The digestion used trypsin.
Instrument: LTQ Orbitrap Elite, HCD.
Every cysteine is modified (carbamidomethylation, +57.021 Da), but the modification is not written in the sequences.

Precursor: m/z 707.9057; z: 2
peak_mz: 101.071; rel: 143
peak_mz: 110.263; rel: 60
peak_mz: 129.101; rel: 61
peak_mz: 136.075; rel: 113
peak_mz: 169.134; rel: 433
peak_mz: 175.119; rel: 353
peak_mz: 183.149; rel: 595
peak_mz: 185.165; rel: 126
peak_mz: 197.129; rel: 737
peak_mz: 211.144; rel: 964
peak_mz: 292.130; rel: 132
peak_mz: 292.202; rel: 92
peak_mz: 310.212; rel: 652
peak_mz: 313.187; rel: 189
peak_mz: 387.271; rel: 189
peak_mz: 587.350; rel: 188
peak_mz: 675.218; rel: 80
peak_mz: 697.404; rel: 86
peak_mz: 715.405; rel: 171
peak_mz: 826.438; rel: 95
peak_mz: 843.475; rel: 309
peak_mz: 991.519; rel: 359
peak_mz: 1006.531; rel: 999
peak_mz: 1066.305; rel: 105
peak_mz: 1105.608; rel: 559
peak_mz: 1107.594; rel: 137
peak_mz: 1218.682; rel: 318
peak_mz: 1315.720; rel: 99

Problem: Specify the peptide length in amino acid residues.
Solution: Length: 12 residues.

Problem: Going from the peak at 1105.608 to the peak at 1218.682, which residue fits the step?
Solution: The gap amounts to 113.074; the matching residue is leucine or isoleucine (L/I) at residue mass 113.084.

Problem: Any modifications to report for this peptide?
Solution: The answer is no.

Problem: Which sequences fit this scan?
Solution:
1) VPLVYQQAEVIR	0.99

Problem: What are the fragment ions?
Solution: 101.07 Q immonium; 136.08 Y immonium; 169.13 a2; 175.12 y1; 183.15 internal PL-CO; 197.13 b2; 211.14 internal PL; 292.13 internal YQ; 292.20 b3-H2O; 310.21 b3; 387.27 y3; 587.35 y5; 697.40 y6-H2O; 715.41 y6; 826.44 y7-NH3; 843.48 y7; 1006.53 y8; 1105.61 y9; 1218.68 y10

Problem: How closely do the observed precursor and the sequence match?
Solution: Error -0.8 ppm vs. calculated m/z 707.9063.

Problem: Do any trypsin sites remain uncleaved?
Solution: No missed sites.

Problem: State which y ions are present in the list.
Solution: y1, y3, y5, y6, y7, y8, y9 and y10.